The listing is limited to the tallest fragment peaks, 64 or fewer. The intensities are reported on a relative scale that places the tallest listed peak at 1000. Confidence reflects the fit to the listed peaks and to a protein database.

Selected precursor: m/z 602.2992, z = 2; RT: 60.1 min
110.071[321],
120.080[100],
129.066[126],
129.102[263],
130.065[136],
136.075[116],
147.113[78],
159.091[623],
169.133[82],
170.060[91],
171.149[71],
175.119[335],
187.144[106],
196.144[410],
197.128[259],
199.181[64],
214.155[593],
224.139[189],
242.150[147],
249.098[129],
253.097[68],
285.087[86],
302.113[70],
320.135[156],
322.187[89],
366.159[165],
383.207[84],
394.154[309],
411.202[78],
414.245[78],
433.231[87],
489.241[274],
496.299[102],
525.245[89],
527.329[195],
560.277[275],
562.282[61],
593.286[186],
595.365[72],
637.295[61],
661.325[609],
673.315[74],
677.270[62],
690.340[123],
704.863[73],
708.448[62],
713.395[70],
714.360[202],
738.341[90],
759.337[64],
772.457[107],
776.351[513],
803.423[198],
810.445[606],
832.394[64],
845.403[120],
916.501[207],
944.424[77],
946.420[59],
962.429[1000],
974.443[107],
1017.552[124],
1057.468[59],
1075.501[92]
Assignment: C[Pyro-carbamidomethyl]IHPADIPAAR
Estimated confidence: more likely than not
Fragment matches: {"110.071": "Imm-H", "175.119": "y1", "366.159": "a3", "394.154": "b3", "414.245": "y4", "527.329": "y5", "677.270": "b6", "713.395": "y7", "810.445": "y8"}

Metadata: Species of origin: Homo sapiens. Recorded for this sample: material: retinal pigment epithelium, organelle-enriched fraction; clinical group: no AMD (Minnesota Grading System stage 1). Cleaved with trypsin. Mass spectrometer used: Orbitrap Fusion Lumos.